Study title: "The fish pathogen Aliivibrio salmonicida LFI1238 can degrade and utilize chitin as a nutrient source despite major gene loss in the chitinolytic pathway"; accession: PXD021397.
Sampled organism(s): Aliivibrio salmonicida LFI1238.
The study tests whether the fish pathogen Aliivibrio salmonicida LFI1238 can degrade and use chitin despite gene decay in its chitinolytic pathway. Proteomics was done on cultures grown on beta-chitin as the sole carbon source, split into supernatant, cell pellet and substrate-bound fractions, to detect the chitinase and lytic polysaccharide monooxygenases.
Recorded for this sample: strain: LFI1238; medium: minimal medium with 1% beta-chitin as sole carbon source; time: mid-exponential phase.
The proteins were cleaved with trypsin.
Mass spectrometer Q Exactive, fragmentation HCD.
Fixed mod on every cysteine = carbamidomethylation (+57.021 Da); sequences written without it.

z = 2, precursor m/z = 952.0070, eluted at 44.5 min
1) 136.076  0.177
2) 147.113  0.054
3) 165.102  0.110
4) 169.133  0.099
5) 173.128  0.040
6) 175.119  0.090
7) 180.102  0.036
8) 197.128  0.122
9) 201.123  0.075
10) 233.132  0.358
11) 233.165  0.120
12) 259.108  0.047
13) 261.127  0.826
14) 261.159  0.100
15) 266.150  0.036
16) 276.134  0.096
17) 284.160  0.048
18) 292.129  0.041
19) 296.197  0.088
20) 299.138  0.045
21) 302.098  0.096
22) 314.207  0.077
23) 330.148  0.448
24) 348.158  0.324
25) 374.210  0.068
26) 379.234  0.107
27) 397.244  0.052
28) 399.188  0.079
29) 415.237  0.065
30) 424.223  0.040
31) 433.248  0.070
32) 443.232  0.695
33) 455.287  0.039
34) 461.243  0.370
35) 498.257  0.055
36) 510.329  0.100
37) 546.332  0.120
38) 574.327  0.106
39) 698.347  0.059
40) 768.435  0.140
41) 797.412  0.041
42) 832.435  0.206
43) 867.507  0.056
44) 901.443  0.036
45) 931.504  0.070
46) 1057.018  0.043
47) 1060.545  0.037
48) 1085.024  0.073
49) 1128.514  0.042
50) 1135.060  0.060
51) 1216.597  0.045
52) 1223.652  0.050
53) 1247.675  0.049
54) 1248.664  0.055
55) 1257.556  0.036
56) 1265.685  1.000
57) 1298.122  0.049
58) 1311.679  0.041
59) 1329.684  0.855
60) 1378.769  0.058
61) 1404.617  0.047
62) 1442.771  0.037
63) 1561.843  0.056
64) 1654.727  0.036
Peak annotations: LS-CO internal = 173.128, y1 = 175.119, b2-CH4SO = 197.128, LS internal = 201.123, a2 = 233.132, b2 = 261.127, b3-CH4SO = 284.160, VPV internal = 296.197, LSL internal = 314.207, b3-H2O = 330.148, b3 = 348.158, b4-CH4SO = 397.244, PTAE internal = 399.188, a4 = 433.248, b4-H2O = 443.232, b4 = 461.243, PTAEV internal = 498.257, b5-CH4SO = 510.329, a5 = 546.332, b5 = 574.327, y7-CH4SO = 768.435, y7 = 832.435, y8-CH4SO = 867.507, y8 = 931.504, y9 = 1060.545, y12-CH4SO = 1265.685, y12-H2O = 1311.679, y12 = 1329.684, y13-CH4SO = 1378.769, y13 = 1442.771
Assignment: M(ox)LSLIPTAEVPVTNM(ox)VR
Confidence: very high, 99%
Explained intensity: 75%; Protein's organism: Aliivibrio salmonicida; Neutral mass: 1901.999 Da; Residues whose order the peaks leave open: M1-L2, P6-A8, P11-V16